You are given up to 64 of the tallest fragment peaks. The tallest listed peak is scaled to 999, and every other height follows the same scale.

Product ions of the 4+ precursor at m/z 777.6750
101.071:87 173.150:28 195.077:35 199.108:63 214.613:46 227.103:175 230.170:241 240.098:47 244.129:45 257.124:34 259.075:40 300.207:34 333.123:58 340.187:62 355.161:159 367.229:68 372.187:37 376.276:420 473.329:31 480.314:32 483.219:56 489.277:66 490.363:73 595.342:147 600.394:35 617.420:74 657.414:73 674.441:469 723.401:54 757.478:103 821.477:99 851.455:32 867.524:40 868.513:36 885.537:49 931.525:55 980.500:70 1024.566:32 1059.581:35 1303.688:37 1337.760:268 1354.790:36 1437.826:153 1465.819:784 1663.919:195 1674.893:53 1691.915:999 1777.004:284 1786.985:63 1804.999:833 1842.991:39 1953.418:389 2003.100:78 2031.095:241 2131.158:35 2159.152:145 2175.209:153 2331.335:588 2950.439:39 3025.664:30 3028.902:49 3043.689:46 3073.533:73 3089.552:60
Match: (tmt)-HLDQQEK(tmt)QPELPEQQM(ox)GQLK(tmt) (confidence 99%)
Molecular formula: C126[13C]12H226N33[15N]3O42S
Theoretical neutral mass: 3106.6690 Da
Precursor error: +0.6 ppm
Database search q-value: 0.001
Source protein: Involucrin (IVL, P07476)
Residues: 295-314
Observed mass: 3106.671 Da
Order not shown by the fragments: P9-E10, P12-E13, Q18-L19
What each peak is:
101.071 87 Q immonium
173.150 28 ?
195.077 35 ?
199.108 63 int(PE-CO)
214.613 46 ?
227.103 175 int(PE)
230.170 241 tag ion
240.098 47 ?
244.129 45 ?
257.124 34 int(QQ)
259.075 40 ?
300.207 34 ?
333.123 58 int(QM(ox)G)
340.187 62 int(PEL)
355.161 159 int(QPE)
367.229 68 b1
372.187 37 ?
376.276 420 y1
473.329 31 ?
480.314 32 b2
483.219 56 int(PEQQ)
489.277 66 b8³⁺
490.363 73 ?
595.342 147 b3
600.394 35 y3-NH3
617.420 74 y3
657.414 73 y4-NH3
674.441 469 y4
723.401 54 b4
757.478 103 y5-CH4SO
821.477 99 y5
851.455 32 b5
867.524 40 ?
868.513 36 ?
885.537 49 y6-CH4SO
931.525 55 ?
980.500 70 b6
1024.566 32 ?
1059.581 35 ?
1303.688 37 y9
1337.760 268 b7
1354.790 36 ?
1437.826 153 a8
1465.819 784 b8
1663.919 195 a10
1674.893 53 b10-NH3
1691.915 999 b10
1777.004 284 a11
1786.985 63 b11-H2O
1804.999 833 b11
1842.991 39 ?
1953.418 389 ?
2003.100 78 a13
2031.095 241 b13
2131.158 35 a14
2159.152 145 b14
2175.209 153 ?
2331.335 588 ?
2950.439 39 ?
3025.664 30 ?
3028.902 49 ?
3043.689 46 ?
3073.533 73 ?
3089.552 60 ?

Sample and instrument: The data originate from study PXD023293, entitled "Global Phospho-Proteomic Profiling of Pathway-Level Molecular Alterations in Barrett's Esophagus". Biological source: Homo sapiens. The sample: material: esophageal biopsy; multiplexed: Barrett's esophagus, paired adjacent normal and non-Barrett's control biopsies. Peptides were generated by digestion with trypsin. Spectra were acquired on Q Exactive HF-X. The peak lists were processed by MaxQuant, which moves fragments of known charge to their 1+ m/z.